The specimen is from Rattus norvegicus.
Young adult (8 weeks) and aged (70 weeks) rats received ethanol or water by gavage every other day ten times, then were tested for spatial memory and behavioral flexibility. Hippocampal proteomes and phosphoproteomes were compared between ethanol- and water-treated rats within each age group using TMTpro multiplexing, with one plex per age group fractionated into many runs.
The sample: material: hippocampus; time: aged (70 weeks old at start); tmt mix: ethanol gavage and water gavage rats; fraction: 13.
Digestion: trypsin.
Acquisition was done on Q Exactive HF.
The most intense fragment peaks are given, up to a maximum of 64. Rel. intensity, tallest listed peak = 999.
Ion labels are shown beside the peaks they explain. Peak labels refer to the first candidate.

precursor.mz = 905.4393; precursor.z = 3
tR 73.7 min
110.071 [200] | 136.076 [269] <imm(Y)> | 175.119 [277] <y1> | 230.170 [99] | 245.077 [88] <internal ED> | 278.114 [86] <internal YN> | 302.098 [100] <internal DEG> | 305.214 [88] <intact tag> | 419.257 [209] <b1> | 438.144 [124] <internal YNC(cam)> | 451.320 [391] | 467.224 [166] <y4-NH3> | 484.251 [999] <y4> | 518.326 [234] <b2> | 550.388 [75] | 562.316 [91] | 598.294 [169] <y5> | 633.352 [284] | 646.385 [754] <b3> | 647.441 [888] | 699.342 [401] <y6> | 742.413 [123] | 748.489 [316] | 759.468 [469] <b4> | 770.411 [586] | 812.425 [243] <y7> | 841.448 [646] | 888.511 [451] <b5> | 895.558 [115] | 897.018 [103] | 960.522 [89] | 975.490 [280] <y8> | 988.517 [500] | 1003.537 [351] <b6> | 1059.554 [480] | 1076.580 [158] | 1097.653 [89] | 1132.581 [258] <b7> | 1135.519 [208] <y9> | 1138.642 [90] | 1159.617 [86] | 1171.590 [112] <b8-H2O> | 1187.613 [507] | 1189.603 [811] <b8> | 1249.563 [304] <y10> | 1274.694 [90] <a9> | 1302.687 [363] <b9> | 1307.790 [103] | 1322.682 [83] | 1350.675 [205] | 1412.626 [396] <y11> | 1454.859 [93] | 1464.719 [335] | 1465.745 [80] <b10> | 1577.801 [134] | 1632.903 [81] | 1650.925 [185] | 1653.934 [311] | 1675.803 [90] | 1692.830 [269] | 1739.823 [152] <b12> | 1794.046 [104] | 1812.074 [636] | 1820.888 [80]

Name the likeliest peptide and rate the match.
(tmtpro)-NVQLEDEGIYNC(cam)YITNPPDR
Assignment confidence: 99%

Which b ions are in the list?
b1, b2, b3, b4, b5, b6, b7, b8, b9, b10 and b12.

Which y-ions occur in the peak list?
y1, y4, y5, y6, y7, y8, y9, y10 and y11.

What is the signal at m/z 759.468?
mz=759.468; ion=b4; description=the first 4 residues (NVQL), charge 1+